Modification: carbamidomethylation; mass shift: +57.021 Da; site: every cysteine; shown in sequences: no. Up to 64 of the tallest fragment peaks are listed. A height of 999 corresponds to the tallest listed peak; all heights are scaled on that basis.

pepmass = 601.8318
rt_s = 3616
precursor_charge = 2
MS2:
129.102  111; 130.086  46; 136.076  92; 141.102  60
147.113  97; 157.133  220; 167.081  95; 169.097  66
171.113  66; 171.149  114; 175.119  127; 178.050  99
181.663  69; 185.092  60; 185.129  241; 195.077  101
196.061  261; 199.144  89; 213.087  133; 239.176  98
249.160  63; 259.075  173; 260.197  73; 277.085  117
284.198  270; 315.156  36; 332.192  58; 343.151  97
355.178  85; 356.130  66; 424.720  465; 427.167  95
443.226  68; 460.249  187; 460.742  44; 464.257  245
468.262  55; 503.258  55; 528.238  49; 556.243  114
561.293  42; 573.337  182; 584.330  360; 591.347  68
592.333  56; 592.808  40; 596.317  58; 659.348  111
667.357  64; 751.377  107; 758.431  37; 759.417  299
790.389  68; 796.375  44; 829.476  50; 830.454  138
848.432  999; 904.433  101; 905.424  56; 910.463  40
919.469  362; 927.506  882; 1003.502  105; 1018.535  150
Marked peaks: y1 = 175.12, y5 = 591.35, y6 = 751.38, y7 = 848.43, y7^2 = 424.72, y8 = 919.47, y9 = 1018.54, b2 = 185.13, b3 = 284.20, y5-H2O = 573.34, a2 = 157.13
Leading candidate: ALVAPCTTTIR
Estimated confidence: 99%
Alternative assignments: none close
Modifications: only the fixed ones; Molecular formula: C51H91N15O16S; Calculated mass: 1201.6489 Da; Error: +0.1 ppm; Explained intensity: 35%; From protein: Probable endoribonuclease MazF5 (mazF5, P95272); Location: 38-48; Taxon: Mycobacterium tuberculosis; Order not fixed by the main ion series: A1-L2, T7-I10
Looks chimeric with: EM(ox)PAWLQANK, 2+, precursor 602.30. Ions: y1 = 147.11, b2 = 277.09, y3 = 332.19, y4 = 460.25, y6 = 759.42, y7 = 830.45, y8 = 927.51

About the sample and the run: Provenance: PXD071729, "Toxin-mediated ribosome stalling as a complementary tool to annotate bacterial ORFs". The sample was sourced from Mycobacterium tuberculosis H37Rv. Protease for the digest: trypsin. Instrument used: Orbitrap Eclipse.